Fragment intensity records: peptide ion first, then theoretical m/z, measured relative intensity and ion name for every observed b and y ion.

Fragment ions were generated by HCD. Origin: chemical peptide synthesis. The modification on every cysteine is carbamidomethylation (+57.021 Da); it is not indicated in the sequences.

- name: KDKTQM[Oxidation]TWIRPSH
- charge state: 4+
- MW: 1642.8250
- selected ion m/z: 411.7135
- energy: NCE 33
# peak_mz	Intensity	label
156.077	1.000	y1
237.140	0.040	b4^2
243.109	0.070	y2
244.129	0.190	b2
248.635	0.030	y4^2
305.177	0.100	y5^2
340.162	0.230	y3
372.224	0.020	b3
398.217	0.320	y6^2
448.741	0.140	y7^2
467.575	0.100	y11^3
467.915	0.060	b11^3
496.263	0.230	y4
505.917	0.180	y12^3
522.258	0.060	y8^2
574.792	0.010	b9^2
586.287	0.030	y9^2
609.347	0.270	y5
636.811	0.070	y10^2
795.426	0.110	y6
896.474	0.060	y7
1043.509	0.010	y8

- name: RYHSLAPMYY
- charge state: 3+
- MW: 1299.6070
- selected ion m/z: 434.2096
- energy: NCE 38
# peak_mz	Intensity	label
182.081	0.530	y1
229.119	0.060	b3^2
272.635	0.350	b4^2
320.172	0.230	b2
329.177	0.340	b5^2
345.145	0.050	y2
364.696	0.450	b6^2
413.222	0.070	b7^2
457.231	0.140	b3
544.263	0.320	b4
657.347	0.150	b5
728.384	1.000	b6
825.437	0.030	b7
956.477	0.080	b8

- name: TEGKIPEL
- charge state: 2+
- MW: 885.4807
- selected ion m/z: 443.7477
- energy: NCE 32
# peak_mz	Intensity	label
132.102	0.430	y1
231.098	0.220	b2
261.145	0.050	y2
288.119	0.060	b3
358.197	1.000	y3
378.200	0.100	b7^2
416.214	0.060	b4
471.281	0.060	y4
529.298	0.200	b5
755.393	0.040	b7
785.440	0.040	y7

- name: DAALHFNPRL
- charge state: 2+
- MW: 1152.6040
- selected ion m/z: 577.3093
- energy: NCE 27
# peak_mz	Intensity	label
132.102	0.050	y1
187.071	0.260	b2
258.108	0.730	b3
371.193	0.130	b4
385.256	0.160	y3
392.217	1.000	y6^2
448.759	0.430	y7^2
484.277	0.390	y8^2
499.299	0.390	y4
508.251	0.330	b5
511.762	0.120	b9^2
519.796	0.310	y9^2
646.367	0.870	y5
655.320	0.110	b6
769.363	0.090	b7
783.426	0.990	y6
896.510	0.150	y7
967.547	0.060	y8

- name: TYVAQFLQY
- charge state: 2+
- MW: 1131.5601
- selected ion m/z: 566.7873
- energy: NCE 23
# peak_mz	Intensity	label
182.081	1.000	y1
265.118	0.160	b2
310.140	0.160	y2
364.187	0.120	b3
563.282	0.090	b5
570.292	0.050	y4
710.351	0.210	b6
823.435	0.110	b7
951.493	0.240	b8

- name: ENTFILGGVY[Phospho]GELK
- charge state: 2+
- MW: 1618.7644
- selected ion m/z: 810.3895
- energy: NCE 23
# peak_mz	Intensity	label
147.113	0.130	y1
244.093	0.040	b2
260.197	0.030	y2
345.140	0.130	b3
446.261	0.040	y4
492.209	0.110	b4
605.293	0.190	b5
688.847	0.030	y12^2
689.291	0.110	y5
718.377	0.100	b6
788.359	0.030	y6
845.380	0.250	y7
902.402	1.000	y8
1015.486	0.820	y9
1128.570	0.320	y10
1174.518	0.030	b10
1275.638	0.090	y11

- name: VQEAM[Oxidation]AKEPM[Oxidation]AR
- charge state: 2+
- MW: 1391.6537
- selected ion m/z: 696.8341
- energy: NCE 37
# peak_mz	Intensity	label
175.119	0.160	y1
228.134	1.000	b2
246.156	0.090	y2
357.177	0.500	b3
374.195	0.050	y6^2
409.713	0.050	y7^2
428.214	0.170	b4
490.244	0.720	y4
518.749	0.100	y9^2
619.287	0.400	y5
646.286	0.030	b6
647.300	0.100	y11^2
747.382	0.300	y6
818.419	0.350	y7
903.424	0.040	b8
965.454	0.090	y8
1036.491	0.080	y9
1165.534	0.120	y10